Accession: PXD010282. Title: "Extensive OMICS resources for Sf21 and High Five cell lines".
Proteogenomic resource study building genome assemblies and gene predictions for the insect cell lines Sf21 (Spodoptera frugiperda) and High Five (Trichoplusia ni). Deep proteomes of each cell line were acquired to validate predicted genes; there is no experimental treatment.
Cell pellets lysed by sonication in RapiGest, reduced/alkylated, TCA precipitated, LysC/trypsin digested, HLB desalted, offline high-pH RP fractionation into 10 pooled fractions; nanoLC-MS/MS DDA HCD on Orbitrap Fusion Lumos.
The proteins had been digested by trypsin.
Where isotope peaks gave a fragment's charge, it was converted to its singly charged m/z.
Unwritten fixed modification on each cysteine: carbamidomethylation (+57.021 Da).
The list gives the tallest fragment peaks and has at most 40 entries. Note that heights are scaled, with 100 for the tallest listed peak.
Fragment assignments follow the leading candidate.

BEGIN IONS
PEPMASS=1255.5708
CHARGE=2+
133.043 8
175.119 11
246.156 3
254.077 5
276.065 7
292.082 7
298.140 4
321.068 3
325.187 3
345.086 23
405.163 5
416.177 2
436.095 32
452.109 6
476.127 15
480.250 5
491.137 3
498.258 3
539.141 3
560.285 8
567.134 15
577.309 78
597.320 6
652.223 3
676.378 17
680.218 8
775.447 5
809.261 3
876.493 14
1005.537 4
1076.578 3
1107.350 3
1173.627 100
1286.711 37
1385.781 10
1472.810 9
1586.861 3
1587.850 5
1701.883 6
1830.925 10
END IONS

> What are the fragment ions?
y1 +R: 175.119
y2 +A: 246.156
y5 +PSF: 577.309
y6 +V: 676.378
y7 +V: 775.447
y8 +T: 876.493
y9 +E: 1005.537
y10 +A: 1076.578
y11 +P: 1173.627
y12 +L: 1286.711
y13 +V: 1385.781
y14 +S: 1472.810
y15 +N: 1586.861
y16 +D: 1701.883
y17 +E: 1830.925
b2 +DC: 276.065
b3 +C: 436.095
b4 +M: 567.134
b5 +I: 680.218
b6 +E: 809.261
y5-NH3: 560.285
b9-H2O: 1107.350
a4: 539.141
a5: 652.223
int PAE: 298.140
int CC: 321.068
int CMI: 405.163
int DNSV: 416.177
int CCM: 452.109
int PAETV: 498.258
C(cam) immonium: 133.043

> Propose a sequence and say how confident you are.
DCCMIEDNSVLPAETVVPSFAR
Match probability: 0.99
Next best: none in contention

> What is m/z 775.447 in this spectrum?
Peak at m/z 775.447, assigned y7: the last 7 residues (VVPSFAR), charge 1+.